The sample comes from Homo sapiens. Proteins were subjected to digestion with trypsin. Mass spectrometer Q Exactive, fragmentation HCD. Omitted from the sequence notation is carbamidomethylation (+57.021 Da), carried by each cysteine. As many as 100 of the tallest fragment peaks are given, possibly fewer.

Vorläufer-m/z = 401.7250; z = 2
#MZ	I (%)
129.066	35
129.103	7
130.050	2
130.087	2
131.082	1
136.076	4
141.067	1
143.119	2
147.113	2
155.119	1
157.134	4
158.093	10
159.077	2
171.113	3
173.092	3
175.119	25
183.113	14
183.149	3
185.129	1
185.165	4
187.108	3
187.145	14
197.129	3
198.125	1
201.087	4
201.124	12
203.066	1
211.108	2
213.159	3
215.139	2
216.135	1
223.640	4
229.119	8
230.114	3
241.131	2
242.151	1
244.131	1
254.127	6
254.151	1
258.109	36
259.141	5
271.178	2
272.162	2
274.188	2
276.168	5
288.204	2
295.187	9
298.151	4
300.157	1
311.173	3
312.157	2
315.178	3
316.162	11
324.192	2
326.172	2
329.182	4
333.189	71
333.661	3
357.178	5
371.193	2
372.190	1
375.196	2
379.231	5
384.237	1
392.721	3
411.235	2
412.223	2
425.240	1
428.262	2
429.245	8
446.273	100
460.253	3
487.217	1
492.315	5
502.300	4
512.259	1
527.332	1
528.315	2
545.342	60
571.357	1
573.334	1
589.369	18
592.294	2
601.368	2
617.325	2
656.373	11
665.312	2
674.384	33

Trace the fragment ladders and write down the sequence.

Precursor m/z 401.7250 at 2+ works out to 801.435 Da neutral mass.

y series, read from the C-terminus, beginning at water plus a proton (19.018):
y1 175.119: +156.101 = R
y2 276.168: +101.049 = T
y3 333.189: +57.021 = G
y4 446.273: +113.084 = L/I
y5 545.342: +99.069 = V
y6 674.384: +129.042 = E
Delta mass, final y ion to intact peptide (MH+): 128.06 = tentatively Q, or A + G, order unknown

In the b series, reading runs from the N-terminus and begins at a proton (1.007):
b? 129.066: +128.059 = tentatively Q, or A + G, order unknown
b? 258.109: +129.043 = E
b? 357.178: +99.069 = V

Partial sequence: (128.059 Da)EVLGTR. Mass does not tell L from I, so L stands for either.

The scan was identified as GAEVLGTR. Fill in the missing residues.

128.059: GA, 128.059 by calculation
Whole peptide: calculated 801.434 Da, measured 801.435.

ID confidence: near certain
Peak labels:
b2	129.066
int(GT-28)	131.082
int(GT-18)	141.067
int(LG-28)	143.119
y1-17	158.093
int(GT)	159.077
int(LG)	171.113
int(AE-28)	173.092
y1	175.119
int(VL-28)	185.165
int(AE)	201.087
int(EV-28)	201.124
int(EV-18)	211.108
int(VL)	213.159
y4^2+	223.640
int(EV)	229.119
a3	230.114
int(LGT-18)	254.151
b3	258.109
y2-17	259.141
int(LGT)	272.162
y2	276.168
int(AEV)	300.157
y3-18	315.178
y3-17	316.162
y6-17^2+	329.182
y3	333.189
b4	357.178
parent-18^2+	392.721
y4-18	428.262
y4-17	429.245
y4	446.273
y5-18	527.332
y5-17	528.315
y5	545.342
y6-18	656.373
y6	674.384